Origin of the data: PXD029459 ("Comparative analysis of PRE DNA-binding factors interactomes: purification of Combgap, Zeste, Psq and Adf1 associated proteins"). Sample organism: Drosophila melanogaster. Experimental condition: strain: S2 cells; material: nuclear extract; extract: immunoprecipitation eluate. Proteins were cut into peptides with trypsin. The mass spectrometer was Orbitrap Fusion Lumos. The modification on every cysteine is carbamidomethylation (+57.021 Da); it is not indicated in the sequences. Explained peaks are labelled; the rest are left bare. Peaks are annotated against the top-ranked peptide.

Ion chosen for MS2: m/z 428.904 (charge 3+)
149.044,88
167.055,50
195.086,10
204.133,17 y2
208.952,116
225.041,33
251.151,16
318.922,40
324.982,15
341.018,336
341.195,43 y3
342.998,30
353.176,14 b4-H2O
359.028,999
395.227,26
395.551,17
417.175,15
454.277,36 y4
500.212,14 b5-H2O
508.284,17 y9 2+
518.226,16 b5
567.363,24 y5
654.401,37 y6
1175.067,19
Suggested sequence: TPATM[+15.9949]LSLLHGK
Reliability: probable, 90%
Other candidates: n/a
Modifications: oxidation on M5
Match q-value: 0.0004
Protein: 1-Acylglycerol-3-phosphate O-acyltransferase 3, isoform E (Agpat3, D5AEK7)
Protein positions: 251-262
Precursor neutral mass: 1283.690 Da